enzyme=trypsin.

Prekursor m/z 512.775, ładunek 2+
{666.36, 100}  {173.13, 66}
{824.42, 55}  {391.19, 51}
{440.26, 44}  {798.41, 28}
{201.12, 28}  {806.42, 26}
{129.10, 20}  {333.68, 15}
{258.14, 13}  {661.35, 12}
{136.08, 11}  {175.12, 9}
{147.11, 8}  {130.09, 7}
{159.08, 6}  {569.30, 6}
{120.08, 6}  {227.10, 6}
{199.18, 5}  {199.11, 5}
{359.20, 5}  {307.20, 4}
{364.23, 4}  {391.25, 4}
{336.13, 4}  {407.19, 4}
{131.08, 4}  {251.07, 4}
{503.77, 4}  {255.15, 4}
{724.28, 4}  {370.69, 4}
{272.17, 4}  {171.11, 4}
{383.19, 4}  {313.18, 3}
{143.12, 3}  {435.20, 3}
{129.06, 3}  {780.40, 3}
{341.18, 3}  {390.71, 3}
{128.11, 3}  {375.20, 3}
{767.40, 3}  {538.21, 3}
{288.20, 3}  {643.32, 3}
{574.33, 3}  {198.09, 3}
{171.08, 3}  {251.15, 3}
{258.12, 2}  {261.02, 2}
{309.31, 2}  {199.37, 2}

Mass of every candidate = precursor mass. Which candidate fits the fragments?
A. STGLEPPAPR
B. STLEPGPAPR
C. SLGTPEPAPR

The answer is C. Matched b and y ions per candidate: 6 for A, 3 for B and 11 for C.

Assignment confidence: 99%
Assignments: 666.36 is y6, 173.13 is a2, 824.42 is y8, 440.26 is y4, 201.12 is b2, 806.42 is y8-H2O, 333.68 is y6²⁺, 258.14 is b3, 175.12 is y1, 159.08 is int(GT), 569.30 is y5, 227.10 is int(PE), 199.11 is int(TP), 359.20 is b4, 131.08 is int(GT-CO), 503.77 is precursor-H2O²⁺, 255.15 is y2-NH3, 272.17 is y2, 171.11 is int(LG), 143.12 is int(LG-CO), 341.18 is b4-H2O, 375.20 is y7-H2O²⁺, 767.40 is y7